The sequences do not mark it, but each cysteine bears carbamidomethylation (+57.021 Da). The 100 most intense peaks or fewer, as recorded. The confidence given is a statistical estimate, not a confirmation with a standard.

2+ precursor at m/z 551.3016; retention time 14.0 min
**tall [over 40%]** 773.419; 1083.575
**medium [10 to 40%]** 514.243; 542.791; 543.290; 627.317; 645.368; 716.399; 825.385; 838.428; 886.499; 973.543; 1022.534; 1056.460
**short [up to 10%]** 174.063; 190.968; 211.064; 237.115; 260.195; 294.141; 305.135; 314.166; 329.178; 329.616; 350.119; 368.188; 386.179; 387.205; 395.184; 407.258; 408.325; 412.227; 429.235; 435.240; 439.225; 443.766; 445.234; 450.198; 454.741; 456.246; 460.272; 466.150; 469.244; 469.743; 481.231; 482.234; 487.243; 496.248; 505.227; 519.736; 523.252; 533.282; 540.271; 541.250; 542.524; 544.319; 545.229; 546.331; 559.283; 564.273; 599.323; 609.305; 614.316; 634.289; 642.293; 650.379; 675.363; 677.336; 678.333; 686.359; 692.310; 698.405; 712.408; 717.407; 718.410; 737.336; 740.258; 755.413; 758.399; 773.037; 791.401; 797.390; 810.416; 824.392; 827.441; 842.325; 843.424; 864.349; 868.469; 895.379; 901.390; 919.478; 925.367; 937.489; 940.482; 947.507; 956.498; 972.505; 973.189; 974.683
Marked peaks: 260.195 -> y2 | 407.258 -> y3 | 544.319 -> y4 | 645.368 -> y5 | 716.399 -> y6 | 773.419 -> y7 | 886.499 -> y8 | 443.766 -> y8^2+ | 973.543 -> y9 | 329.178 -> b3 | 698.405 -> y6-H2O | 755.413 -> y7-H2O | 435.240 -> y8-NH3^2+ | 956.498 -> y9-NH3 | 368.188 -> b4-H2O | 439.225 -> b5-H2O | 540.271 -> b6-H2O | 541.250 -> b6-NH3 | 677.336 -> b7-H2O | 824.392 -> b8-H2O | 825.385 -> b8-NH3 | 937.489 -> b9-H2O | 469.244 -> b9-H2O^2+ | 469.743 -> b9-NH3^2+ | 542.791 -> parent-NH3^2+ | 386.179 -> int. THF | 717.407 -> y6 isotope | 718.410 -> y6 2nd isotope
Top hit: QSLGATHFIK, near certain
Modifications: none
Calculated mass: 1100.5978 Da
Mass error: -8.3 ppm
Explained intensity: 41%
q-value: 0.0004
Protein: Uncharacterized protein (PDIGIT_LOCUS2500, A0A9W4XF69)
Position in protein: 77-86
Taxon: Periconia digitata
Neutral mass: 1100.589 Da
Order not shown by the fragments: I9-K10

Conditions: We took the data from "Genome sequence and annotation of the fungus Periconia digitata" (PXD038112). The analysed material came from Periconia digitata. Sample conditions: strain: Y3 (CNCM I-4278); material: mycelium. The enzyme used for digestion was trypsin. Note that the instrument was timsTOF Pro.